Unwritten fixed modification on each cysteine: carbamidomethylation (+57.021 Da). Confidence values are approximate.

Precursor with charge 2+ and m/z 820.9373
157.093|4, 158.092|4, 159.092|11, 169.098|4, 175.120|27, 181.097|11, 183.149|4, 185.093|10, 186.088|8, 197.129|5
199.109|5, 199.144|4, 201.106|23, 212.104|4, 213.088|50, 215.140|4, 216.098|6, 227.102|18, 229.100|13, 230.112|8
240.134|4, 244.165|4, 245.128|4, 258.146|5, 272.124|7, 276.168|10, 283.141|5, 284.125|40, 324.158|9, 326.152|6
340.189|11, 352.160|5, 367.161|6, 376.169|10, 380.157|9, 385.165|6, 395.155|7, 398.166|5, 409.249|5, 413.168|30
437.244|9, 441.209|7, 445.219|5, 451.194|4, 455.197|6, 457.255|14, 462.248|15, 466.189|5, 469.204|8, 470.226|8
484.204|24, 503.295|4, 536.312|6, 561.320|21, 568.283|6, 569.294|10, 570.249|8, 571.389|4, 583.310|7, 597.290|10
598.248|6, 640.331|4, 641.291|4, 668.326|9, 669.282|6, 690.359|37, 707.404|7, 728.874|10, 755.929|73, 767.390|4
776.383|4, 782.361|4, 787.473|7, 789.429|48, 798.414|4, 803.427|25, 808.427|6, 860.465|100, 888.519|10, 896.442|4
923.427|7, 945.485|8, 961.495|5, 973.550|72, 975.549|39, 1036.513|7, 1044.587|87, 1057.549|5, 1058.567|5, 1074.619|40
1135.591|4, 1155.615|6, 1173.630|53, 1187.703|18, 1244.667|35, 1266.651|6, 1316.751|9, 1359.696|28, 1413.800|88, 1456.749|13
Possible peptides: not identified
Neutral mass: 1639.860 Da

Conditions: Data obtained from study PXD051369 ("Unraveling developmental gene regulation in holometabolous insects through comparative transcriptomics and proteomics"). Taxonomy: Bombyx mori. Developmental time course of the silkworm Bombyx mori covering egg, larval, pupal and adult stages, profiled by paired proteomics and 3' RNA-seq from the same whole-animal samples. Five pooled replicates per timepoint were measured by label-free single-shot proteomics to characterise stage-specific protein dynamics and compare them with transcripts and with Drosophila melanogaster. Experimental condition: material: whole animal; time: pupa, day 3 post-pupation; stage: pupa. Protease: trypsin. Setup: Orbitrap Exploris 480, HCD.